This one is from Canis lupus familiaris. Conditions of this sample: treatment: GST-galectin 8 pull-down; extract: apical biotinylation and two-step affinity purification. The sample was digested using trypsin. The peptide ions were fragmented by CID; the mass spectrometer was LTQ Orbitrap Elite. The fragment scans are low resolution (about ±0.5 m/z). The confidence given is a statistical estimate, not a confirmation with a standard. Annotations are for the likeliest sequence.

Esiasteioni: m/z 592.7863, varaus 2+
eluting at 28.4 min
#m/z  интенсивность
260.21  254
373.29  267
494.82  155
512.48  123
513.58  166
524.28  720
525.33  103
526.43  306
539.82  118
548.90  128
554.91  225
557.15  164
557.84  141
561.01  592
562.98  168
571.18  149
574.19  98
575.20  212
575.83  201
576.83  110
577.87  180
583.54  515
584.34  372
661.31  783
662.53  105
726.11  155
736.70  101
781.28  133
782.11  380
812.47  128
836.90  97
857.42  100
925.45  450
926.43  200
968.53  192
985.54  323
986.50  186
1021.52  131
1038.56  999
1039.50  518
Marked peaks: 260.21 [y2]; 373.29 [y3]; 524.28 [y4]; 525.33 [y4 13C]; 583.54 [prec-H2O^2+]; 661.31 [b6]; 857.42 [y7]; 925.45 [b8]; 926.43 [b8 13C]; 985.54 [y8]; 986.50 [y8 13C]; 1021.52 [b9-NH3]; 1038.56 [b9]; 1039.50 [b9 13C]
Candidate: AKQDM[+15.9949]AC[+47.9847]LLK
Reliability: probable
Not ruled out: none close
Molecular formula: C47H85N13O18S2; Calculated mass: 1183.5577 Da; Bond coverage: 6 of 9; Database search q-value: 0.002; Precursor neutral mass: 1183.558 Da; Residues whose order the peaks leave open: A1-K2, D4-A6